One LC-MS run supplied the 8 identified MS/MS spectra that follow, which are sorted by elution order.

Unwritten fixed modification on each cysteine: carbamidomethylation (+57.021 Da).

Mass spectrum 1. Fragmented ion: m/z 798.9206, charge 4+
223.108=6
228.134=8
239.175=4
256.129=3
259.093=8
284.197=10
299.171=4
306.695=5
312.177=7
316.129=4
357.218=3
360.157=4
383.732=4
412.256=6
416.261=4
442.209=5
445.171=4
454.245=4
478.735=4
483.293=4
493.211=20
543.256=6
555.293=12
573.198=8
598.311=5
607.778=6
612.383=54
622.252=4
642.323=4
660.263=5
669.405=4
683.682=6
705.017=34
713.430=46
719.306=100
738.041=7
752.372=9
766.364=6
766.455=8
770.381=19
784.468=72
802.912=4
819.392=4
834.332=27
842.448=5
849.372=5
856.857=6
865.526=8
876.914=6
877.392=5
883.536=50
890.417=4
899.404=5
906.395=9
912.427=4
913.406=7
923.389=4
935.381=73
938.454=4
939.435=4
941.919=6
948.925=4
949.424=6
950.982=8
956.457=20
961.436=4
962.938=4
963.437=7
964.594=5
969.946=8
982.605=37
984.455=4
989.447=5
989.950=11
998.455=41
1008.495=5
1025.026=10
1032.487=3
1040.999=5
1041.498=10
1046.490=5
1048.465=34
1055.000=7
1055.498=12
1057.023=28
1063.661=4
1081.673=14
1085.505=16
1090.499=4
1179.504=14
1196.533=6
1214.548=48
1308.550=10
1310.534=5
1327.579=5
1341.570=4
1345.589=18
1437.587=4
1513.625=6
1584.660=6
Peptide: LAVQADFEQAVAHAADDADGIVVVATPVAGLR at M+3
Estimated probability: 99%
Also possible: n/a
Modified residues: none
Calculated mass: 3188.6466 Da
What each peak is: 416.26 = y(4), 612.38 = y(6), 306.70 = y(6)++, 713.43 = y(7), 357.22 = y(7)++, 784.47 = y(8), 883.54 = y(9), 982.61 = y(10), 1081.67 = y(11), 284.20 = b(3), 412.26 = b(4), 483.29 = b(5), 819.39 = b(16)++, 876.91 = b(17)++, 912.43 = b(18)++, 969.95 = b(19)++, 998.46 = b(20)++, 1055.00 = b(21)++, 766.46 = y(8)-H2O, 383.73 = y(8)-H2O++, 865.53 = y(9)-H2O, 964.59 = y(10)-H2O, 1063.66 = y(11)-H2O, 961.44 = b(19)-NH3++, 989.45 = b(20)-H2O++, 989.95 = b(20)-NH3++, 1046.49 = b(21)-NH3++, 228.13 = int. VAG, 299.17 = int. AVQ, 1055.50 = b(21)++ M+1

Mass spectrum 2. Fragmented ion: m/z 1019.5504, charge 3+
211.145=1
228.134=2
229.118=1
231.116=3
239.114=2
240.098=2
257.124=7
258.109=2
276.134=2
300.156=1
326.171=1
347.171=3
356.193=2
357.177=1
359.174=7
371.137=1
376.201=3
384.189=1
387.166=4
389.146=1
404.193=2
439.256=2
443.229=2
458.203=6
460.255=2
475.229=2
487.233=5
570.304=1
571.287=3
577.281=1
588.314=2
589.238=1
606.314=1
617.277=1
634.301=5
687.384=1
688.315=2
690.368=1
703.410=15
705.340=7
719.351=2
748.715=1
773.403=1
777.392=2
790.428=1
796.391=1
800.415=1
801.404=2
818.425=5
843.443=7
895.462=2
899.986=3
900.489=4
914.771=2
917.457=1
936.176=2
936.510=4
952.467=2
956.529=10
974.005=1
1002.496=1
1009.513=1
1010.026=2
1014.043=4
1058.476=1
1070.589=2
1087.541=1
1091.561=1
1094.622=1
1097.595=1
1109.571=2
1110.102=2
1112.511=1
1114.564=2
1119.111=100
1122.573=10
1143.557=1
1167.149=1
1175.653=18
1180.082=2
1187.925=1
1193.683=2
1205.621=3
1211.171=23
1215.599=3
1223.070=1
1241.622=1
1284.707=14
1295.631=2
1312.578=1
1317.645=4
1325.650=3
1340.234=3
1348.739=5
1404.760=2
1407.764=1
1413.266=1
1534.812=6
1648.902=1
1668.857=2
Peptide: MVQQFALPIDIIPAETIRAEDGLALSSR at M+2
Estimated probability: 90%
Also possible: n/a
Modified residues: none
Calculated mass: 3053.6220 Da
What each peak is: 703.41 = y(7), 843.44 = y(16)++, 899.99 = y(17)++, 956.53 = y(18)++, 1014.04 = y(19)++, 1070.59 = y(20)++, 1175.65 = y(22)++, 1211.17 = y(23)++, 1284.71 = y(24)++, 1348.74 = y(25)++, 231.12 = b(2), 359.17 = b(3), 487.23 = b(4), 634.30 = b(5), 705.34 = b(6), 818.43 = b(7), 1119.11 = b(20)++, 1668.86 = y(16)-NH3, 1167.15 = y(22)-NH3++, 1340.23 = y(25)-NH3++, 617.28 = b(5)-NH3, 688.32 = b(6)-NH3, 800.42 = b(7)-H2O, 801.40 = b(7)-NH3, 1110.10 = b(20)-H2O++, 790.43 = a(7), 211.15 = int. LP, 228.13 = int. VQ, 229.12 = int. ID, 257.12 = int. QQ, 276.13 = int. QF, 326.17 = int. PID, 347.17 = int. QFA, 356.19 = int. VQQ, 357.18 = int. DGLA, 404.19 = int. QQF, 439.26 = int. LPID, 460.26 = int. QFAL, 475.23 = int. QQFA, 900.49 = y(17)++ M+1

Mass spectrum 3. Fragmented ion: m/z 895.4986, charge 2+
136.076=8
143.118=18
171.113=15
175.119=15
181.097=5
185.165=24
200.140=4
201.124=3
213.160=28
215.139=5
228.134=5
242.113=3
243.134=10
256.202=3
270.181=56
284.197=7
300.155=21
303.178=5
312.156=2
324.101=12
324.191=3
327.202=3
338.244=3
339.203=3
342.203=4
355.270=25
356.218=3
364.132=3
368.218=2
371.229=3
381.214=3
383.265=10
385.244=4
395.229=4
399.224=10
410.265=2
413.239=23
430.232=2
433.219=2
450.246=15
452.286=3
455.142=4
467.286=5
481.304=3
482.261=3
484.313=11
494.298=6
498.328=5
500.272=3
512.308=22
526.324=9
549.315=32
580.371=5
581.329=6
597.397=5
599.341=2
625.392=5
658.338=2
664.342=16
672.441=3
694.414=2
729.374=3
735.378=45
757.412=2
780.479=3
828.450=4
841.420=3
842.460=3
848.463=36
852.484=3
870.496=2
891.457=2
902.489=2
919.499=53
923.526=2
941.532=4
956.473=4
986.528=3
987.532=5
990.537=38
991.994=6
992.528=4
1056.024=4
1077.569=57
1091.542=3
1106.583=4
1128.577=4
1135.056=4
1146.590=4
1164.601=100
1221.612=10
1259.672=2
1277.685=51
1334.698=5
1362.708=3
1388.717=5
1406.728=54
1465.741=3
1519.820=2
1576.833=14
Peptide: VLGIELSSAAIADVFQR at M+1
Estimated probability: 99%
Also possible: n/a
Modified residues: none
Calculated mass: 1787.9781 Da
What each peak is: 175.12 = y(1), 303.18 = y(2), 450.25 = y(3), 549.32 = y(4), 664.34 = y(5), 735.38 = y(6), 848.46 = y(7), 919.50 = y(8), 990.54 = y(9), 1077.57 = y(10), 1164.60 = y(11), 1277.69 = y(12), 1406.73 = y(13), 1519.82 = y(14), 1576.83 = y(15), 213.16 = b(2), 270.18 = b(3), 383.27 = b(4), 512.31 = b(5), 625.39 = b(6), 870.50 = b(9), 941.53 = b(10), 433.22 = y(3)-NH3, 1146.59 = y(11)-H2O, 1259.67 = y(12)-H2O, 1388.72 = y(13)-H2O, 494.30 = b(5)-H2O, 694.41 = b(7)-H2O, 852.48 = b(9)-H2O, 923.53 = b(10)-H2O, 185.17 = a(2), 355.27 = a(4), 484.31 = a(5), 597.40 = a(6), 143.12 = int. LG-CO, 171.11 = int. LG, 201.12 = int. LS, 215.14 = int. IE-CO, 243.13 = int. IE, 284.20 = int. LGI, 300.16 = int. GIE, 327.20 = int. AAIA, 356.22 = int. IEL, 399.22 = int. IADV, 413.24 = int. LGIE

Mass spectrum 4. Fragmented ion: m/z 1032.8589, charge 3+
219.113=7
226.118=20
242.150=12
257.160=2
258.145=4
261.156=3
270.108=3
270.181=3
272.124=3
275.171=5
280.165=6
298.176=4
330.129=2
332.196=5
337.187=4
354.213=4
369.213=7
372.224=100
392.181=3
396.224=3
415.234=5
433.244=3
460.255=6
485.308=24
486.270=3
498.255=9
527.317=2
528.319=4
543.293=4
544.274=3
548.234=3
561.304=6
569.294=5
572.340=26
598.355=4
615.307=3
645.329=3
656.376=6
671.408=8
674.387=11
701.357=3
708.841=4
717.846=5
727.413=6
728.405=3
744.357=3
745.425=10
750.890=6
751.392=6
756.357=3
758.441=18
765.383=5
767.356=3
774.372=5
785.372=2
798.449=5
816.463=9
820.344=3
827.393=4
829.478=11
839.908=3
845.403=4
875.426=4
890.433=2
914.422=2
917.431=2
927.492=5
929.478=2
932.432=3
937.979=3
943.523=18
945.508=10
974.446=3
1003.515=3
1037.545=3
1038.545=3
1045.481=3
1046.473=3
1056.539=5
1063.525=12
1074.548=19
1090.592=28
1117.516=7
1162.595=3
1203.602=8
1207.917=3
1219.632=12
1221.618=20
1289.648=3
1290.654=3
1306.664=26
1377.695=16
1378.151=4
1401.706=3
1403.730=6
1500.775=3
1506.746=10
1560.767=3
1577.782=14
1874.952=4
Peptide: FALQTLAAEEFPTVAEASEFNASVSLPQK at M+1
Estimated probability: 99%
Also possible: n/a
Modified residues: none
Calculated mass: 3094.5499 Da
What each peak is: 275.17 = y(2), 372.22 = y(3), 485.31 = y(4), 572.34 = y(5), 671.41 = y(6), 758.44 = y(7), 829.48 = y(8), 943.52 = y(9), 1090.59 = y(10), 1219.63 = y(11), 1306.66 = y(12), 1377.70 = y(13), 1506.75 = y(14), 1577.78 = y(15), 1874.95 = y(18), 937.98 = y(18)++, 219.11 = b(2), 332.20 = b(3), 460.26 = b(4), 561.30 = b(5), 674.39 = b(6), 745.43 = b(7), 816.46 = b(8), 945.51 = b(9), 1074.55 = b(10), 1221.62 = b(11), 257.16 = y(2)-H2O, 258.15 = y(2)-NH3, 354.21 = y(3)-H2O, 1289.65 = y(12)-NH3, 1560.77 = y(15)-NH3, 543.29 = b(5)-H2O, 544.27 = b(5)-NH3, 656.38 = b(6)-H2O, 727.41 = b(7)-H2O, 798.45 = b(8)-H2O, 927.49 = b(9)-H2O, 1056.54 = b(10)-H2O, 1203.60 = b(11)-H2O, 1401.71 = b(13)-H2O, 1500.78 = b(14)-H2O, 226.12 = int. PQ, 242.15 = int. LQ, 272.12 = int. AAE, 280.17 = int. PTV-H2O, 298.18 = int. PTV, 330.13 = int. AEE, 369.21 = int. PTVA, 498.26 = int. PTVAE, 569.29 = int. PTVAEA, 1290.65 = y(12)-NH3 M+1

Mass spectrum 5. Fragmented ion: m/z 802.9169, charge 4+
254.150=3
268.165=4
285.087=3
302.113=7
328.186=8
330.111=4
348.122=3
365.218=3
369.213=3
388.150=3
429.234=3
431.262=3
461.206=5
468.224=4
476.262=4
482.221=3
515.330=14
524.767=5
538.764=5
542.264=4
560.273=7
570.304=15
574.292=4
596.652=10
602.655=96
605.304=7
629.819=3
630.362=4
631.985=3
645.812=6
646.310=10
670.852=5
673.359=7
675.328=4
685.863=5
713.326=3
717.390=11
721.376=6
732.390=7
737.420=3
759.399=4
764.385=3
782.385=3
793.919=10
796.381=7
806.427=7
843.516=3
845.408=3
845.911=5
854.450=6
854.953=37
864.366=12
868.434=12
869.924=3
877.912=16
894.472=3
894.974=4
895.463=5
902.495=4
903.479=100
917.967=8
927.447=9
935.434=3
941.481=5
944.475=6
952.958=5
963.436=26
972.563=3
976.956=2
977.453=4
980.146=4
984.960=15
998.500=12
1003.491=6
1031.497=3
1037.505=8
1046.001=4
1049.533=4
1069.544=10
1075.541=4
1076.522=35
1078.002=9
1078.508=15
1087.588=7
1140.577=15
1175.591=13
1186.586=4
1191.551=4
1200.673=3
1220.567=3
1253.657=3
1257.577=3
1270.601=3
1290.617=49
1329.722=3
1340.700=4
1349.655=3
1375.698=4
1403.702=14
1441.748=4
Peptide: VDFFHW[Dioxidation]VLVDIPPGLTSIAAGSHSDGVIAR
Estimated probability: 85%
Also possible: n/a
Modified residues: dioxidation on W6
Calculated mass: 3207.6353 Da
What each peak is: 515.33 = y(5), 630.36 = y(6), 717.39 = y(7), 854.45 = y(8), 941.48 = y(9), 998.50 = y(10), 1069.54 = y(11), 1140.58 = y(12), 1253.66 = y(13), 1340.70 = y(14), 670.85 = y(14)++, 1441.75 = y(15), 721.38 = y(15)++, 806.43 = y(17)++, 854.95 = y(18)++, 570.30 = y(18)+++, 903.48 = y(19)++, 602.66 = y(19)+++, 864.37 = b(6), 963.44 = b(7), 482.22 = b(7)++, 1076.52 = b(8), 538.76 = b(8)++, 1175.59 = b(9), 1290.62 = b(10), 645.81 = b(10)++, 1403.70 = b(11), 894.47 = y(19)-H2O++, 894.97 = y(19)-NH3++, 1375.70 = a(11), 268.17 = int. PGL, 328.19 = int. LVD, 365.22 = int. IPPG, 369.21 = int. PGLT

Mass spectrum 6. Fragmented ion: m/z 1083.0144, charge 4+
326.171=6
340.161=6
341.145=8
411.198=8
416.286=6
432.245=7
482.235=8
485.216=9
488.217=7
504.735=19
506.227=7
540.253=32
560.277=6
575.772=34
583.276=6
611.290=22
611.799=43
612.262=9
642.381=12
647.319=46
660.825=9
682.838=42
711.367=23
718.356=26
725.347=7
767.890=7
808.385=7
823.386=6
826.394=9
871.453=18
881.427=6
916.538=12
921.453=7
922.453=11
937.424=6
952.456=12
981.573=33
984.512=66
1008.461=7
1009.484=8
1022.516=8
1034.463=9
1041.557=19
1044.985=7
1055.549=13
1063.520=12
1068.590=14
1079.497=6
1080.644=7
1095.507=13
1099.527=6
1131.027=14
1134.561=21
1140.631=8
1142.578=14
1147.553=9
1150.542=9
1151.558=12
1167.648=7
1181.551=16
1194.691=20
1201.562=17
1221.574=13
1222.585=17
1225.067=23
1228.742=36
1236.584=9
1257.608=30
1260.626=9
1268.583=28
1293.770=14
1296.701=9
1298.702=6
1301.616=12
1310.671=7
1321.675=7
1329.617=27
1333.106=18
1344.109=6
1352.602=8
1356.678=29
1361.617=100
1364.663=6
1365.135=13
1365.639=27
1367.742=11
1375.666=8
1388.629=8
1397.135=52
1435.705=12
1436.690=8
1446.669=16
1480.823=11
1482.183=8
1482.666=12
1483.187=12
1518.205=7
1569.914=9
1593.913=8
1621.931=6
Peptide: ITPQDGVDPVEAAAAVAGESSTATWTVVWTDRLTACDM[Oxidation]YR at M+2
Estimated probability: 90%
Also possible: n/a
Modified residues: oxidation on M38
Calculated mass: 4326.0209 Da
What each peak is: 485.22 = y(3), 1044.99 = y(16)++, 1095.51 = y(17)++, 1131.03 = y(18)++, 1181.55 = y(19)++, 1225.07 = y(20)++, 1268.58 = y(21)++, 1333.11 = y(22)++, 1361.62 = y(23)++, 1397.14 = y(24)++, 1446.67 = y(25)++, 1482.18 = y(26)++, 711.37 = b(7), 826.39 = b(8), 1022.52 = b(10), 1151.56 = b(11), 1222.59 = b(12), 1364.66 = b(14), 1435.71 = b(15), 1236.58 = y(21)-CH4SO++, 1329.62 = y(23)-CH4SO++, 1352.60 = y(23)-H2O++, 1365.14 = y(24)-CH4SO++, 1388.63 = y(24)-NH3++, 808.39 = b(8)-H2O, 326.17 = int. PVE, 341.15 = int. PQD, 612.26 = int. PQDGVD, 1365.64 = y(24)-CH4SO++ M+1

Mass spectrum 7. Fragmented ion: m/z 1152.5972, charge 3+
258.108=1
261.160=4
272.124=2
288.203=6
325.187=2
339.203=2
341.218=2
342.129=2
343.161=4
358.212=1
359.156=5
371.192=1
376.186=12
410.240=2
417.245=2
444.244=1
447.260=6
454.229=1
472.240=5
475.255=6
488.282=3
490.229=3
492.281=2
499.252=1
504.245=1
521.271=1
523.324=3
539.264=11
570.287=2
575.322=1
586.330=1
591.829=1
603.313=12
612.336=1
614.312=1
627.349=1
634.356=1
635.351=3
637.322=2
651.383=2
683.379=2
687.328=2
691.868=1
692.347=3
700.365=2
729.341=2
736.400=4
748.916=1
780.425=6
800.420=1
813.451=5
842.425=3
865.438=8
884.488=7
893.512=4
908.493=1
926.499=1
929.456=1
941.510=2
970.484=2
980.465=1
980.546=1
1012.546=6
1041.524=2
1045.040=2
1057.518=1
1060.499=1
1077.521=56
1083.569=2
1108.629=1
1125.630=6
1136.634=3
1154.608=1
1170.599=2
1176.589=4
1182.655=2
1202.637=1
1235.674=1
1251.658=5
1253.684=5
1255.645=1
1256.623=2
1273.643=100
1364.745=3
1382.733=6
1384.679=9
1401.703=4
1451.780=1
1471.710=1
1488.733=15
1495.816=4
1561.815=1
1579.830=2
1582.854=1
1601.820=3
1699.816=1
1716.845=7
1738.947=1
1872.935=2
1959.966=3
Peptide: FIDVQPIAGALGAEISGVDLSQPVPDETFAEIR at M+1
Estimated probability: 99%
Also possible: n/a
Modified residues: none
Calculated mass: 3453.7668 Da
What each peak is: 288.20 = y(2), 417.25 = y(3), 488.28 = y(4), 635.35 = y(5), 736.40 = y(6), 865.44 = y(7), 980.47 = y(8), 1077.52 = y(9), 539.26 = y(9)++, 1176.59 = y(10), 1273.64 = y(11), 637.32 = y(11)++, 1401.70 = y(12), 1488.73 = y(13), 1601.82 = y(14), 1716.85 = y(15), 1872.94 = y(17), 1959.97 = y(18), 261.16 = b(2), 376.19 = b(3), 475.26 = b(4), 603.31 = b(5), 700.37 = b(6), 813.45 = b(7), 884.49 = b(8), 941.51 = b(9), 1012.55 = b(10), 1125.63 = b(11), 1182.66 = b(12), 1253.68 = b(13), 1382.73 = b(14), 1495.82 = b(15), 1582.85 = b(16), 1738.95 = b(18), 1060.50 = y(9)-NH3, 1256.62 = y(11)-NH3, 1384.68 = y(12)-NH3, 692.35 = y(12)-H2O++, 1471.71 = y(13)-NH3, 1699.82 = y(15)-NH3, 1235.67 = b(13)-H2O, 447.26 = a(4), 575.32 = a(5), 258.11 = int. GAE, 272.12 = int. GVD, 325.19 = int. VQP, 339.20 = int. QPI, 342.13 = int. PDE, 343.16 = int. DVQ, 359.16 = int. SGVD, 371.19 = int. LGAE, 410.24 = int. QPIA, 523.32 = int. PIAGAL

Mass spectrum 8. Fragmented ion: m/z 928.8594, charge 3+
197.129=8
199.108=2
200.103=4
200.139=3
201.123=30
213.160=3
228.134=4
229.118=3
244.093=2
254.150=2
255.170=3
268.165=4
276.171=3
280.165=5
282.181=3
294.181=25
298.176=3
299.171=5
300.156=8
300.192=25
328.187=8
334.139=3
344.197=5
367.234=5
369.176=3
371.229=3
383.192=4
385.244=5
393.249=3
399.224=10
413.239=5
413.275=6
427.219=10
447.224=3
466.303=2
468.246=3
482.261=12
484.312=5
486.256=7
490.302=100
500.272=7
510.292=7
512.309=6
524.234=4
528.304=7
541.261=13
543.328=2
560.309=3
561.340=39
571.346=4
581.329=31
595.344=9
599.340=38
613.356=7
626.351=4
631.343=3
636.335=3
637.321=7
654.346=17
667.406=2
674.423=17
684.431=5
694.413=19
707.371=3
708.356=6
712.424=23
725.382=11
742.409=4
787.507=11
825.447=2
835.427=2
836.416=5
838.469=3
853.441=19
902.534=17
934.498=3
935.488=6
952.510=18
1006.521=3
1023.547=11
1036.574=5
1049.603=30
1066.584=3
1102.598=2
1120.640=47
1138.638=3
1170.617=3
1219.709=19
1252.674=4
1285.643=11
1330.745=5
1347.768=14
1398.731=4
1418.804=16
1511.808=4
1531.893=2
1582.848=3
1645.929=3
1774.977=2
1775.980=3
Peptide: TVVLDAIPTVENLAQVAFDILAPVFK at M+1
Estimated probability: 99%
Also possible: n/a
Modified residues: none
Calculated mass: 2782.5521 Da
What each peak is: 294.18 = y(2), 393.25 = y(3), 197.13 = y(3)++, 490.30 = y(4), 561.34 = y(5), 674.42 = y(6), 787.51 = y(7), 902.53 = y(8), 1049.60 = y(9), 1120.64 = y(10), 1219.71 = y(11), 1347.77 = y(12), 1418.80 = y(13), 1531.89 = y(14), 1645.93 = y(15), 1774.98 = y(16), 1036.57 = y(19)++, 201.12 = b(2), 300.19 = b(3), 413.28 = b(4), 528.30 = b(5), 599.34 = b(6), 712.42 = b(7), 1138.64 = b(11), 1252.67 = b(12), 276.17 = y(2)-H2O, 1330.75 = y(12)-NH3, 282.18 = b(3)-H2O, 510.29 = b(5)-H2O, 581.33 = b(6)-H2O, 694.41 = b(7)-H2O, 571.35 = a(6), 684.43 = a(7), 199.11 = int. PT, 200.10 = int. AQ, 200.14 = int. NL-CO, 213.16 = int. VL, 228.13 = int. NL, 229.12 = int. LD, 244.09 = int. EN, 268.17 = int. APV, 280.17 = int. PTV-H2O, 298.18 = int. PTV, 299.17 = int. NLA, 300.16 = int. LDA, 328.19 = int. VLD, 334.14 = int. AFD, 344.20 = int. PVF, 399.22 = int. VLDA, 413.24 = int. LDAI, 427.22 = int. PTVE, 447.22 = int. AFDI, 541.26 = int. PTVEN, 654.35 = int. PTVENL, 1775.98 = y(16) M+1

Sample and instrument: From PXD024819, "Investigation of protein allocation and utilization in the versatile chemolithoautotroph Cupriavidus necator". Species of origin: Cupriavidus necator H16. The study asks how the chemolithoautotroph Cupriavidus necator H16 allocates its proteome across growth conditions. Cells were grown in chemostats limited by fructose, formate, succinate or ammonium, with the dilution (growth) rate raised stepwise from 0.05 to 0.25 per hour. Steady-state proteomes were quantified label-free and used to constrain a resource balance analysis model. Recorded for this sample: strain: H16 (DSM 428); genome: GCA_000009285.2; material: whole cells; setting: chemostat steady state; medium: minimal medium, ammonium limitation (fructose carbon source); dilution rate: 0.25 per hour. Cleaved with trypsin. Run on Q Exactive HF, fragmented with HCD.